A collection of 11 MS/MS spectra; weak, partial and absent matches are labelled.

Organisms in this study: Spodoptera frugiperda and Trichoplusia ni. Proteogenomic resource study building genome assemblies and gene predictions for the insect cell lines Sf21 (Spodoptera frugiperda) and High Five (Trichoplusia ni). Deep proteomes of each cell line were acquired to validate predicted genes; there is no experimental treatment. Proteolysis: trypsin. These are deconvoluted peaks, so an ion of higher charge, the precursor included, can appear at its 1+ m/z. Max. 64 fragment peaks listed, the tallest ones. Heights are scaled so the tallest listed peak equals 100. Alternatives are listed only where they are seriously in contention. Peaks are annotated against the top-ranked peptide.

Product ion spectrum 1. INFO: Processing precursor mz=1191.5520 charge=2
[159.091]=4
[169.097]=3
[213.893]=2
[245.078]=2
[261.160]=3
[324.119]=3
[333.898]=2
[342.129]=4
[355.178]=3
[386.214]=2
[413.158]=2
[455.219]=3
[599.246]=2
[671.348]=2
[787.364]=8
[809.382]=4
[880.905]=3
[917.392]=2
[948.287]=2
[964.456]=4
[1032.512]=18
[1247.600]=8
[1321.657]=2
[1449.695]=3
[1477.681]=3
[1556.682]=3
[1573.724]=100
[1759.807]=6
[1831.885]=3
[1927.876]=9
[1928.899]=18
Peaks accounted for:
159.091: imm(W)
169.097: internal PA
245.078: b2
324.119: b3-18
342.129: b3
355.178: internal PAW
386.214: y4
455.219: b4
671.348: y7
787.364: y15^2
809.382: b7
964.456: y18^2
1032.512: y10
1247.600: y12
1556.682: y15-17
1573.724: y15
1759.807: y16
1927.876: y18
Top candidate: EDPLPAWPNDTNPYTGEVGGPR
Certainty: probable, 90%

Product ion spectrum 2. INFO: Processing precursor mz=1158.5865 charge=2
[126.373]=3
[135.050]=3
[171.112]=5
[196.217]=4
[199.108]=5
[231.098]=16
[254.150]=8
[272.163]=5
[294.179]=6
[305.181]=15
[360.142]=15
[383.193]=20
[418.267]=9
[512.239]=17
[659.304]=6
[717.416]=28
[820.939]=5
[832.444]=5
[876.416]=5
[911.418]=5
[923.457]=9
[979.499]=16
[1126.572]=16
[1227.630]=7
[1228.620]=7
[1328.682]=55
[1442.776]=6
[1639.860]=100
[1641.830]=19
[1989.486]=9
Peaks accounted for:
171.112: b2
199.108: internal PT
231.098: internal TE
254.150: b3-18
272.163: b3
305.181: y3
360.142: internal TEE
383.193: b4-18
418.267: y4
512.239: b5-18
659.304: b6-18
717.416: y7
832.444: y8
979.499: y9
1126.572: y10
1227.630: y11
1328.682: y12
1639.860: y15
Top candidate: GLTEEFPTLTTFFDGEIISAK
Certainty: confident, 99%

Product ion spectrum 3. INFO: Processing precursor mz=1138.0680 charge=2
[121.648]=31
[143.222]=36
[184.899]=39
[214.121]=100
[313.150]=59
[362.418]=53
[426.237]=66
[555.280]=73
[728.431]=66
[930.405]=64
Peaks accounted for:
214.121: b2
313.150: internal PSGA
426.237: internal PSGAL
555.280: internal PSGALE
728.431: y8
Top candidate: VNLPSGALESFGMDEPTVAAAAK
Certainty: possible, 60%

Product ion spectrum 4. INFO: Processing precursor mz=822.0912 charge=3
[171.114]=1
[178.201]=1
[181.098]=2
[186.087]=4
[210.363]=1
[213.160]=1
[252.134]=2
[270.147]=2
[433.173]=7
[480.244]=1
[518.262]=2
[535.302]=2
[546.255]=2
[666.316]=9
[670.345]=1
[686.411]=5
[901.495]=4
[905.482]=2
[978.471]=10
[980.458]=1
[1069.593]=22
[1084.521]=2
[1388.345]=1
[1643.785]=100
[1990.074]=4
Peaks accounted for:
186.087: b2
535.302: y10^2
686.411: y6
901.495: y8
1069.593: y10
Top candidate: NASPVEATSTPAPTAPASQPSELLK
Certainty: possible, 60%

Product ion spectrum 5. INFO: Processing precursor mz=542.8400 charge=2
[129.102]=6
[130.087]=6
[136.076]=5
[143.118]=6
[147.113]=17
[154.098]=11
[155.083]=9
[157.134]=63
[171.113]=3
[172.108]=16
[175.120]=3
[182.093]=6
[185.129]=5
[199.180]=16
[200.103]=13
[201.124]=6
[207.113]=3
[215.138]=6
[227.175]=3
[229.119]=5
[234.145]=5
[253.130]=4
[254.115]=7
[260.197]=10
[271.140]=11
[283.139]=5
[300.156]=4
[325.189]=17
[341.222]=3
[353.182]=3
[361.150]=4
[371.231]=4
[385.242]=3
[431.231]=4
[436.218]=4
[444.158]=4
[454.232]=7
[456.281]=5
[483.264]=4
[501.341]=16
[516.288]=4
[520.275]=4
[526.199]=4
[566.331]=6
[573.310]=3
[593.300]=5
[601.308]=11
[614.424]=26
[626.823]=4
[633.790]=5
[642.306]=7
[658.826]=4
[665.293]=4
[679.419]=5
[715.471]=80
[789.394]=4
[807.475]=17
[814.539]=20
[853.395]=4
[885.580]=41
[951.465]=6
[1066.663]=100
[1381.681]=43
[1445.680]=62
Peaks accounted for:
129.102: y1-18
130.087: y1-17
147.113: y1
172.108: a2
182.093: b2-18
200.103: b2
253.130: b3-18
254.115: b3-17
260.197: y2
271.140: b3
353.182: b4-17
371.231: y3-17
385.242: internal AVTL
454.232: b5-17
456.281: internal TLLQ
501.341: y4
566.331: b6-18
614.424: y5
679.419: b7-18
715.471: y6
807.475: b8-18
814.539: y7
885.580: y8
Top candidate: QAAVTLLQIK
Certainty: confident, 99%

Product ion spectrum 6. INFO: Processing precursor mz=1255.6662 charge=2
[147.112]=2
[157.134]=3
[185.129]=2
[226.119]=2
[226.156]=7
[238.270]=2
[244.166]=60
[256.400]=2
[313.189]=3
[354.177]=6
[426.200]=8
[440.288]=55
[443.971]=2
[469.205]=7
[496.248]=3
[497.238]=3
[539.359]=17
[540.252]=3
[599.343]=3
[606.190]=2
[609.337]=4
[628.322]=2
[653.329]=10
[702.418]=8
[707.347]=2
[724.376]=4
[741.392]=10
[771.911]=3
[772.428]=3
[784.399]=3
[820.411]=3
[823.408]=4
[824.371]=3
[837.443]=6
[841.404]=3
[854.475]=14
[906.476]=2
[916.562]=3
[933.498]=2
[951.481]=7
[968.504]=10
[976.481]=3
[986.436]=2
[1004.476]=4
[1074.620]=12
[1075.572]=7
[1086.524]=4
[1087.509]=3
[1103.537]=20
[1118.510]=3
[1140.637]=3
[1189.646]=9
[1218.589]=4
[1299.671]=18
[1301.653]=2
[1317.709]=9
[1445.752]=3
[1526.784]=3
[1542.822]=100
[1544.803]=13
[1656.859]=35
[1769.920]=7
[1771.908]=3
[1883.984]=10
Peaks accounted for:
147.112: y1
157.134: a2
185.129: b2
226.119: internal PQ
226.156: y2-18
244.166: y2
313.189: b3
354.177: internal PQQ
440.288: y4
469.205: internal PQQD
496.248: b6-18
497.238: b6-17
539.359: y5
609.337: b7-18
702.418: y6
741.392: b8
771.911: y14^2
820.411: y15-17^2
837.443: b9-17
854.475: b9
916.562: y8
933.498: y17-18^2
951.481: b10-17
968.504: b10
1074.620: y10
1189.646: y11
1317.709: y12
1445.752: y13
1542.822: y14
1656.859: y15
1769.920: y16
1883.984: y17
Top candidate: AIQGSGLNLNPQQDGTTLYVPVPK
Certainty: confident, 99%

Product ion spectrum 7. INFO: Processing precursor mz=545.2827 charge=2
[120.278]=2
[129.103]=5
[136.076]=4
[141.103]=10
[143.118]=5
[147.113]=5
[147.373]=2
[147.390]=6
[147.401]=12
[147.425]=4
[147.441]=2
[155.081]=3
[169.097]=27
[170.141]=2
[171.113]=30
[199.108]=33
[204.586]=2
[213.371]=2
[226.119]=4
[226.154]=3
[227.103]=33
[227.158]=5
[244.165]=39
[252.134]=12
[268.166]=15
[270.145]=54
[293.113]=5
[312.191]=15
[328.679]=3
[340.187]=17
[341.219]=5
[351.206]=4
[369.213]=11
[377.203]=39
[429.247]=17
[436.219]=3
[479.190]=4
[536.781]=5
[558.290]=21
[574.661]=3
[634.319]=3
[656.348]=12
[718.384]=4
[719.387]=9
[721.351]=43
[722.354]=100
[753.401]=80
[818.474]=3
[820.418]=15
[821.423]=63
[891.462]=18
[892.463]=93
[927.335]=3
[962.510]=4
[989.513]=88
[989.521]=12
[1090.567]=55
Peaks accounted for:
129.103: y1-18
136.076: imm(Y)
147.113: y1
171.113: a2
199.108: b2
226.154: y2-18
244.165: y2
252.134: b3-18
268.166: internal PAV
270.145: b3
341.219: a4
351.206: b4-18
369.213: b4
429.247: y4
558.290: y5
721.351: y6
820.418: y7
891.462: y8
Top candidate: TPAVYEGQPK
Certainty: confident, 99%

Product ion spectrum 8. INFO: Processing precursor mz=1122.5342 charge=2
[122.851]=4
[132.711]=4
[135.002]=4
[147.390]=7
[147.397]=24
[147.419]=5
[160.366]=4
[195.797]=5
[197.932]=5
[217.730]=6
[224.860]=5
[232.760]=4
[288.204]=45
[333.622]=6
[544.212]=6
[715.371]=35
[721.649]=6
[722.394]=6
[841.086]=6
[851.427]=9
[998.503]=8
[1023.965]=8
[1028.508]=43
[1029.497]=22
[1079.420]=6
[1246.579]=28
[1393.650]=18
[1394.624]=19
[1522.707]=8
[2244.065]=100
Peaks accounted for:
288.204: y2
715.371: y7
722.394: b7
851.427: b8
998.503: b9
1028.508: y10
1246.579: y12
1393.650: y13
1522.707: y14
2244.065: p
Top candidate: VVTGLDHEFSMPTDAGPSDIR
Certainty: probable, 90%

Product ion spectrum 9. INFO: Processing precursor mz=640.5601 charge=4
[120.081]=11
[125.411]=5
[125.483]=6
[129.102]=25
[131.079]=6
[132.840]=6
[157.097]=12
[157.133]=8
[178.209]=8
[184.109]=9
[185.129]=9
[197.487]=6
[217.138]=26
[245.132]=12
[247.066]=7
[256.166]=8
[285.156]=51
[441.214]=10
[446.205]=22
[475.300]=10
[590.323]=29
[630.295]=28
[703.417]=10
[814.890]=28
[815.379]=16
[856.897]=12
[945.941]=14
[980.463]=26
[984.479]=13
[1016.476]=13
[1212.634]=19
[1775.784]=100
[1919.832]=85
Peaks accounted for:
129.102: a2
157.097: b2
157.133: internal IA-28
185.129: internal IA
217.138: internal MI-28
245.132: internal MI
256.166: internal IAA
285.156: b3
475.300: y4
590.323: y5
630.295: y17^3
703.417: y6
814.890: y15^2
980.463: y18^2
1212.634: y11
1775.784: y16
Top candidate: GVQMIAALM(ox)DDADHGDSLLDATRK
Certainty: probable, 85%

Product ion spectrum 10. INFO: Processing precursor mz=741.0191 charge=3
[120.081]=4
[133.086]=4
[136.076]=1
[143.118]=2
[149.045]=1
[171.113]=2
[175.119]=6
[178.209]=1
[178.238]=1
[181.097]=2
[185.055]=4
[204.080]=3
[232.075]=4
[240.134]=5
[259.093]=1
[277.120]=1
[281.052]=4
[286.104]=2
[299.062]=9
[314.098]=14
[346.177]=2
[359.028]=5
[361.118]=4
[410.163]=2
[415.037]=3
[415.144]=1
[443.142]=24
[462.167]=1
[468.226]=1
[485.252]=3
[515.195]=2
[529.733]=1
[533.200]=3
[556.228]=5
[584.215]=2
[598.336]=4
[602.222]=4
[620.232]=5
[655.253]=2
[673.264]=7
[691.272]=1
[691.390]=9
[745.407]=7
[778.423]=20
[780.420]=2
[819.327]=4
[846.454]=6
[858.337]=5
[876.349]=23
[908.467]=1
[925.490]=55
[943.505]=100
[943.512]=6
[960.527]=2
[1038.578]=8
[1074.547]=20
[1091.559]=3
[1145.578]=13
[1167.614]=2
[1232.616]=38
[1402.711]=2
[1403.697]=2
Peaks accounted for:
120.081: imm(F)
136.076: imm(Y)
143.118: internal GI-28
171.113: internal GI
175.119: y1
204.080: a2
232.075: b2
346.177: internal PTF
361.118: b3
462.167: b4
468.226: y3-17
485.252: y3
515.195: b5-18
533.200: b5
598.336: y4
602.222: b6-18
620.232: b6
673.264: b7-18
691.272: b7
745.407: y5
819.327: b8
846.454: y6
858.337: b9-18
876.349: b9
925.490: y7-18
943.505: y7
1074.547: y8
1145.578: y9
1232.616: y10
1402.711: y12
Top candidate: C(cam)AETASAQGISAMPTFIFYR
Certainty: confident, 99%

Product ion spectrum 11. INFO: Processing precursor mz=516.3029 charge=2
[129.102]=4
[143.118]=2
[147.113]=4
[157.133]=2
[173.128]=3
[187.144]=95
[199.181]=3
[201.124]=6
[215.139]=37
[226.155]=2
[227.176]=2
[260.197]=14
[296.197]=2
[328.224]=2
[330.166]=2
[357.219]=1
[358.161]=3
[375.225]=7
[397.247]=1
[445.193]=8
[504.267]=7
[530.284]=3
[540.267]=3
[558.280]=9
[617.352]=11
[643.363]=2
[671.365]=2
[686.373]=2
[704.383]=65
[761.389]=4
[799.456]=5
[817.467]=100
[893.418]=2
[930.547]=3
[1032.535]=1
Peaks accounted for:
129.102: y1-18
147.113: y1
173.128: internal IS-28
187.144: a2
199.181: internal LI-28
201.124: internal IS
215.139: b2
227.176: internal LI
260.197: y2
328.224: b3
330.166: internal SLE
358.161: internal LED
375.225: y3
397.247: b4-18
445.193: internal SLED
504.267: y4
617.352: y5
686.373: y6-18
704.383: y6
799.456: y7-18
817.467: y7
930.547: y8
Top candidate: TLISLEDLK
Certainty: confident, 99%